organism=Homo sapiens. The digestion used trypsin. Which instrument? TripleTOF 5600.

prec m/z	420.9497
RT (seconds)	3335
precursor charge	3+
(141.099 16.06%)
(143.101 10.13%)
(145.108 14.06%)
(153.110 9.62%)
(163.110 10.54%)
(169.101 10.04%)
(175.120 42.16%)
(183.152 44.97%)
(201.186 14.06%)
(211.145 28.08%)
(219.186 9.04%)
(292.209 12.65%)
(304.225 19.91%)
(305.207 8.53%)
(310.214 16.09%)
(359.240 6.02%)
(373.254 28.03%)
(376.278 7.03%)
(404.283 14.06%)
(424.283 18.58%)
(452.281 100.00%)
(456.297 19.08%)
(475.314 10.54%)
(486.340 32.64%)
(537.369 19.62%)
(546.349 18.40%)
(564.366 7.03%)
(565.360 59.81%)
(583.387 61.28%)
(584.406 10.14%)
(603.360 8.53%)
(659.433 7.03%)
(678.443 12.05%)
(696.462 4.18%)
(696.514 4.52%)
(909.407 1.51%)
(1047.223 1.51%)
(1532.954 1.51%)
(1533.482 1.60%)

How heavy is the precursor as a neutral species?
Applying (m/z − 1.00728) × 3 yields 1259.827 Da.

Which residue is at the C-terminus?
R, arginine.

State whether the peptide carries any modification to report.
Yes, this peptide carries an iTRAQ 8-plex tag on the N-terminus.

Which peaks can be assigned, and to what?
y1 = 175.120, int. LP = 211.145, int. PIV = 310.214, y3 = 373.254, a1 = 424.283, b1 = 452.281, y4 = 486.340, a2 = 537.369, b2 = 565.360, y5 = 583.387, b3 = 678.443, y6 = 696.462

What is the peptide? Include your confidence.
[+304.2054]-FLLPIVVR
ID confidence: high

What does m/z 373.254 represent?
The peak at m/z 373.254 is assigned to y3, which represents the last 3 residues (VVR), charge 1+.

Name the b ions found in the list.
b1, b2 and b3.